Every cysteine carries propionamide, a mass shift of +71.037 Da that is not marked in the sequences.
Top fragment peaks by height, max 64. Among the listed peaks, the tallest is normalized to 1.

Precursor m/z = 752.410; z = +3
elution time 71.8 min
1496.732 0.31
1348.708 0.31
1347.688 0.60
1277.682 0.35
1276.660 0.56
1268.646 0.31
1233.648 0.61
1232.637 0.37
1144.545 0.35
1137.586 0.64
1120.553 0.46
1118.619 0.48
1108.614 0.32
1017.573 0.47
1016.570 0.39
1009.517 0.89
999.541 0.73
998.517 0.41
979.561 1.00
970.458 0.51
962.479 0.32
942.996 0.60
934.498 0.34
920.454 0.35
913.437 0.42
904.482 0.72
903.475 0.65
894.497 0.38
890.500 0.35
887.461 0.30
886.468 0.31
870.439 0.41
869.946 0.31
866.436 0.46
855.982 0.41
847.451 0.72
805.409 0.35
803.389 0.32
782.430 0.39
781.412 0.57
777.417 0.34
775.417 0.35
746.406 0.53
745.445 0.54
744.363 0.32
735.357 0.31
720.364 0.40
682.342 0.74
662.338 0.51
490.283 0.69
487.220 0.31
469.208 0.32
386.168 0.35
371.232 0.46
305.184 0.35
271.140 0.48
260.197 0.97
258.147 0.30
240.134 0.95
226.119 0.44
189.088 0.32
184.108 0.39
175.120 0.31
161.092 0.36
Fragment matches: y2 +IK 260.197, y7 745.445, y9 +PH 979.561, y9++ 490.283, y10 +E 1108.614, y14++ 782.430, y15++ +F 855.982, y16++ +C 942.996, y17++ +L 999.541, b2 +EK 258.147, b3 +L 371.232, b7 920.454, b10 +KVE 1276.660, b17++ 998.517, y15-NH3++ 847.451, y16-NH3++ 934.498, b2-H2O 240.134, precursor-H2O+++ 746.406
Assignment: EKLCFLDKVEPHATIAEIK [0.99]
Chemical formula: C102H167N25O30S; Matched intensity: 34%; Backbone bonds with an ion: 9 of 18; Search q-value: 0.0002; Protein: Very-long-chain enoyl-CoA reductase (TECR, Q9NZ01); Position in protein: 15-33; Stretches of unproven order: E1-K2, L6-D7, K8-V9, P11-H12, A13-E17, I18-K19

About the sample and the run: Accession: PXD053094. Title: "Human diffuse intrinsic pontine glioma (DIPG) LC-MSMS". The sample was obtained from Homo sapiens. Whole-cell lysates of DIPG cells immunoprecipitated with anti-Flag affinity gel, eluates run on SDS-PAGE, Coomassie-stained bands excised, in-gel digested and analysed by LC-MS/MS on a Q Exactive HF; database search against human UniProt at 1% FDR. Sample conditions: material: anti-Flag immunoprecipitate from whole-cell lysate; extract: Flag affinity pull-down, SDS-PAGE gel bands. Protease for the digest: trypsin. Tandem mass spectra were obtained on Q Exactive HF by means of HCD fragmentation.